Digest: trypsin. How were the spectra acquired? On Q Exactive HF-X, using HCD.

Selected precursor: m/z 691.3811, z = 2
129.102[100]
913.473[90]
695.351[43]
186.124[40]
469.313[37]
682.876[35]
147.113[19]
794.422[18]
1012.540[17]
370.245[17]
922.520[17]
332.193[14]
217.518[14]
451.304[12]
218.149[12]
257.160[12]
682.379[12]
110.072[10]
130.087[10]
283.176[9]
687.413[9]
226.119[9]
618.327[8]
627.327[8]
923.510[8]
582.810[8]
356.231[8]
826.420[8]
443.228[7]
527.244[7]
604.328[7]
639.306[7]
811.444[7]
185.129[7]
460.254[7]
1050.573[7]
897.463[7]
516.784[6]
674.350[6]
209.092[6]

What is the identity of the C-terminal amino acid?
K = lysine.

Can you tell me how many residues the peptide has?
The peptide is 11 residues long.

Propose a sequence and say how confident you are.
RFYLDVKQNAK - confident

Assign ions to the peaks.
129.102 y1-H2O, 130.087 y1-NH3, 147.113 y1, 218.149 y2, 332.193 y3, 356.231 internal VKQ, 443.228 y4-NH3, 460.254 y4, 516.784 b8-H2O++, 582.810 b9++, 604.328 y10-H2O++, 618.327 b10++, 682.379 precursor-H2O++, 682.876 precursor-NH3++, 687.413 y6, 695.351 b5, 794.422 b6, 922.520 b7, 1050.573 b8

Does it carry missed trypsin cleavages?
2, located after R1 and K7.